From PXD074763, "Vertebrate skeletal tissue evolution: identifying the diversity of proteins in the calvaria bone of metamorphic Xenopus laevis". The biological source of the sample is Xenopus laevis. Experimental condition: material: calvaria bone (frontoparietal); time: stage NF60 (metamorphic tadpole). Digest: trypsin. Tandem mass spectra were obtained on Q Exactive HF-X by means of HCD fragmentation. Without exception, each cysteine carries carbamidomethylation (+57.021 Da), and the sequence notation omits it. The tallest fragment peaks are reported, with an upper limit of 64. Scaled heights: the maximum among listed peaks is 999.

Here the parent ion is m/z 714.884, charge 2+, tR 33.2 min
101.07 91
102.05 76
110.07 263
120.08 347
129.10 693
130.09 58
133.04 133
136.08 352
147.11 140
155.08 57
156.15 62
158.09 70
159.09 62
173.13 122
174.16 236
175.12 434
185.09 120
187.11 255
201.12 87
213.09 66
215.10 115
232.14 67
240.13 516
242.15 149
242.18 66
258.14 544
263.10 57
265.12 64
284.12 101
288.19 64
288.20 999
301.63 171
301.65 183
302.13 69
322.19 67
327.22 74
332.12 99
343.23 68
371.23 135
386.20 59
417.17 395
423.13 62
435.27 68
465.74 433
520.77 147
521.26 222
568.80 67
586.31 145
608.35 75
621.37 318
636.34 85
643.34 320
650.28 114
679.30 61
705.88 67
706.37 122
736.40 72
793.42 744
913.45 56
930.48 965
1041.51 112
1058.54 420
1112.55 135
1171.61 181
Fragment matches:
175.12: y1
322.19: y2
435.27: y3
621.37: y5
736.40: y6
793.42: y7
930.48: y8
465.74: y8²⁺
1058.54: y9
1171.61: y10
586.31: y10²⁺
258.14: b3
371.23: b4
636.34: b6
158.09: y1-NH3
913.45: y8-NH3
1041.51: y9-NH3
520.77: y9-H2O²⁺
521.26: y9-NH3²⁺
240.13: b3-H2O
343.23: a4
608.35: a6
705.88: parent-H2O²⁺
706.37: parent-NH3²⁺
173.13: int SI-CO
187.11: int SV
201.12: int SI
242.15: int LQ
284.12: int DSV-H2O
302.13: int DSV
101.07: immonium Q
110.07: immonium H
120.08: immonium F
Possible sequences:
* GSILQHGDSVLFR | firm
PTMs: none
Calculated mass: 1427.7521 Da
Explained intensity: 59%
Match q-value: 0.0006
Protein: Sushi domain-containing protein (XELAEV_18040625mg, A0A974C9T9)
Location: 171-183
Stretches of unproven order: G1-I3, S9-V10